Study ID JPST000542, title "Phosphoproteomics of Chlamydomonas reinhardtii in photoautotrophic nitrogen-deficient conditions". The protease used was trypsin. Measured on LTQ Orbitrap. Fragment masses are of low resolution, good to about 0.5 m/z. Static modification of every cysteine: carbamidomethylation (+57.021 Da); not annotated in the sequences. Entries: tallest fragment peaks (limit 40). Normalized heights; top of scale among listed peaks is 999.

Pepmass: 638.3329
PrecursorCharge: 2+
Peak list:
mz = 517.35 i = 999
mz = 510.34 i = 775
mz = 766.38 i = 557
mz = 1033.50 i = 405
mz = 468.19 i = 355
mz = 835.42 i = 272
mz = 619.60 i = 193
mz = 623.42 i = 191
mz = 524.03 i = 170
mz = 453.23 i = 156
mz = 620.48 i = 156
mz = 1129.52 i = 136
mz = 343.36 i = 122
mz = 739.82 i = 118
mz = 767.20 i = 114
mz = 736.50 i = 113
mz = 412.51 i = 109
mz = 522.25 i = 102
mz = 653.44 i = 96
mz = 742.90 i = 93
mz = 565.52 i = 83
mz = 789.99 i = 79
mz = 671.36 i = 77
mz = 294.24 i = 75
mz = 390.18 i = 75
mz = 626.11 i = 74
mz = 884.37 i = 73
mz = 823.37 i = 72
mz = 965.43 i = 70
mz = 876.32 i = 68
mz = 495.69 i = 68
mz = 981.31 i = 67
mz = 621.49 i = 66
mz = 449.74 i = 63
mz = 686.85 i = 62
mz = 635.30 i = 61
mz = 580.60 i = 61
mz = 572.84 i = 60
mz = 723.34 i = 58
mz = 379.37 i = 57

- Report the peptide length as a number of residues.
  Its length is 11 residues.

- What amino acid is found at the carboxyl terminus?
  Lysine [K].

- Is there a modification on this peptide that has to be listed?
  Yes, specifically acetylation on the N-terminus and phosphorylation on S8.

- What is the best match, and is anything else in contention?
  (+42.01)-AEPLSILS(+79.97)PVK
Est. probability: 99%
Next best: none close

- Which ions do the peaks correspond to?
  343.36 y3 | 412.51 y7++ | 453.23 b4 | 510.34 y4 | 517.35 y9++ | 522.25 b5-H2O | 572.84 y10-H2O++ | 623.42 y5 | 635.30 b6-H2O | 653.44 b6 | 736.50 y6 | 766.38 b7 | 767.20 b7 isotope | 823.37 y7 | 835.42 b8-H3PO4 | 1033.50 y9 | 1129.52 b10

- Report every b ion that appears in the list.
  b4, b6, b7 and b10.

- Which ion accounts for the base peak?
  The peak at m/z 517.35 comes from y9++, that is, the last 9 residues (PLSILSPVK), charge 2+.

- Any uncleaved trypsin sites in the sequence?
  Zero missed sites.

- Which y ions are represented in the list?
  y3, y4, y5, y6, y7 and y9.